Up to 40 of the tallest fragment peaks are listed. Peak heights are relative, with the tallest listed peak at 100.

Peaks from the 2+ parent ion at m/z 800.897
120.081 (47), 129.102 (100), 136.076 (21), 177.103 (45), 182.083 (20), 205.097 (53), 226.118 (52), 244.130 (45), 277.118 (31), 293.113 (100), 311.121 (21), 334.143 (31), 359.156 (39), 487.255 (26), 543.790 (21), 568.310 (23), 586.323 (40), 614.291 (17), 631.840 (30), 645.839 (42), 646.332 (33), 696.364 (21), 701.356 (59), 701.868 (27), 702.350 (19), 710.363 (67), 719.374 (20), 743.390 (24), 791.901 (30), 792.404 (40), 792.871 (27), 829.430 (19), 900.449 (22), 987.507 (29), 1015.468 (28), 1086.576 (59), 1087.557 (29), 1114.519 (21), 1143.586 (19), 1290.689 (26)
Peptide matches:
1) DKDKVDKSAVGFEY (99%)
Modifications: none
Formula: C71H109N17O25
Calculated monoisotopic mass: 1599.7781 Da
Bond coverage: 12 of 13
Measured neutral mass: 1599.779 Da
Residues whose order the peaks leave open: S8-A9
What each peak is: 120.081 immonium F, 136.076 immonium Y, 177.103 int(GF-CO), 182.083 y1, 205.097 int(GF), 226.118 b2-H2O, 244.130 b2, 277.118 int(FE), 293.113 y2-H2O, 311.121 y2, 334.143 int(GFE), 359.156 b3, 487.255 b4, 543.790 b10++, 568.310 b5-H2O, 586.323 b5, 614.291 y5, 645.839 b12++, 701.356 b6, 710.363 b13++, 743.390 y13++, 791.901 parent-H2O++, 792.404 parent-H2O++ M+1, 829.430 b7, 900.449 y8, 987.507 b9, 1015.468 y9, 1086.576 b10, 1143.586 b11, 1290.689 b12

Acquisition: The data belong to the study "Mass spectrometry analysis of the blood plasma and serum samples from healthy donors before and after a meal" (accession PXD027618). Species: Homo sapiens. Sample conditions: material: blood serum; clinical group: healthy; extract: endogenous peptides (below 10 kDa ultrafiltrate, C18 desalted). Protease: none. The instrument used was Q Exactive HF.